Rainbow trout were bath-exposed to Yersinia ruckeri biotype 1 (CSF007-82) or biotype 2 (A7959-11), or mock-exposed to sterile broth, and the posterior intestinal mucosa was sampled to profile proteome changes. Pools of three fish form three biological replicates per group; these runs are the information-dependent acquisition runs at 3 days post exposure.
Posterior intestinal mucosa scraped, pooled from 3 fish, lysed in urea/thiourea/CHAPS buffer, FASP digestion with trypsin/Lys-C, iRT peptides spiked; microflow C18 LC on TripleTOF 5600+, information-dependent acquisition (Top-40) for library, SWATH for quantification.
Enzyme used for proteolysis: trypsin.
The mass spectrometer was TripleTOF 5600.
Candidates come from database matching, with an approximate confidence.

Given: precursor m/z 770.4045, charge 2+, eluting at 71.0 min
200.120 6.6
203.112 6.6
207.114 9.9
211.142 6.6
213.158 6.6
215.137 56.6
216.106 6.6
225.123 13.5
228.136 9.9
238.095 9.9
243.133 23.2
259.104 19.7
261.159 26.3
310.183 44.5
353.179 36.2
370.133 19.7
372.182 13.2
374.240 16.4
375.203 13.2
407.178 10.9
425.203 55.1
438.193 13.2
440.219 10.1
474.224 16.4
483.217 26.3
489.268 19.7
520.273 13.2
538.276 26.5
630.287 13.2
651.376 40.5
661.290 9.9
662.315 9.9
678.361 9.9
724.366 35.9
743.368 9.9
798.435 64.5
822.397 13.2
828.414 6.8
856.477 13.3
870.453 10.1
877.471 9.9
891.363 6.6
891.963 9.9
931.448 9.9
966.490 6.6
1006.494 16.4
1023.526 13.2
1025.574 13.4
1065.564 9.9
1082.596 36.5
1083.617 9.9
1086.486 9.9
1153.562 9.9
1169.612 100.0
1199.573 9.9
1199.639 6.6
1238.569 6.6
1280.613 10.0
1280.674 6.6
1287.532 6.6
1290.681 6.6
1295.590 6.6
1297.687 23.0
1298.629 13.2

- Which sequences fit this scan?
  ELQSGNIFLLDYK
Probability correct: 99%
Not ruled out: none found

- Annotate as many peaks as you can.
  y(3)+ at 425.203, y(4)+ at 538.276, y(5)+ at 651.376, y(6)+ at 798.435, y(8)+ at 1025.574, y(9)+ at 1082.596, y(10)+ at 1169.612, y(11)+ at 1297.687, b(2)+ at 243.133, y(4)-H2O+ at 520.273, y(9)-NH3+ at 1065.564, y(11)-NH3+ at 1280.674, b(2)-H2O+ at 225.123, b(3)-H2O+ at 353.179, b(4)-H2O+ at 440.219, b(7)-H2O+ at 724.366, a(2)+ at 215.137, int(NI) at 228.136, int(SGN) at 259.104, int(IF) at 261.159, int(NIF) at 375.203, int(FLLD) at 489.268